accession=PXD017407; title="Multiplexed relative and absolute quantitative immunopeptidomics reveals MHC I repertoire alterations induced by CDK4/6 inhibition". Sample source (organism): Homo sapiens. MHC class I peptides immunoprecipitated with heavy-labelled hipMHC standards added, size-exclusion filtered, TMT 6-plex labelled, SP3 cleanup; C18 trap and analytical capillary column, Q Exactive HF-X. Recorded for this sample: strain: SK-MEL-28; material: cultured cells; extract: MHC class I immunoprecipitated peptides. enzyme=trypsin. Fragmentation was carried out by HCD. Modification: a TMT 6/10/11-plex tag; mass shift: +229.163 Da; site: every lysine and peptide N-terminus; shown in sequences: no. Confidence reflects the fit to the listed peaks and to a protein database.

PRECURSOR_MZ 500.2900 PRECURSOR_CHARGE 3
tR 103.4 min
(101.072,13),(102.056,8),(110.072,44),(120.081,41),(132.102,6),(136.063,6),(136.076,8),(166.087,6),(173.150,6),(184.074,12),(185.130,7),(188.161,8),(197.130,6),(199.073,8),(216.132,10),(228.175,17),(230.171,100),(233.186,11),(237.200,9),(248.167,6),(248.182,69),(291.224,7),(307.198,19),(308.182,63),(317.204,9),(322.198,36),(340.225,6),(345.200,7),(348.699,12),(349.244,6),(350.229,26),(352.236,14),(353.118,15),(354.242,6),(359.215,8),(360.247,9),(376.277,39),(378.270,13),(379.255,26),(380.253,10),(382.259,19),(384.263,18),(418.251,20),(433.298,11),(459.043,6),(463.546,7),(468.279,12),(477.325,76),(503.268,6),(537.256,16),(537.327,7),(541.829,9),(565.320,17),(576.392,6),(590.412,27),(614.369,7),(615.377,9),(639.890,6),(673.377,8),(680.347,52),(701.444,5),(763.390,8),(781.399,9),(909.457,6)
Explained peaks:
376.28	y1 +K
477.33	y2 +T
590.41	y3 +I
317.20	b1 +S
418.25	b2 +T
565.32	b3 +F
680.35	b4 +D
781.40	b5 +T
909.46	b6 +Q
701.44	y4-17
763.39	b5-18
537.33	a3
101.07	Imm-Q
120.08	Imm-F
230.17	tag ion
Sequence: STFDTQITK, 0.99
Modifications: only the fixed ones
Calculated monoisotopic mass: 1497.8445 Da
Matched intensity: 39%
Bond coverage: 8 of 8
Protein match: DNA-dependent protein kinase catalytic subunit (PRKDC, P78527)
Observed mass: 1497.848 Da
Termini: one end was not made by the enzyme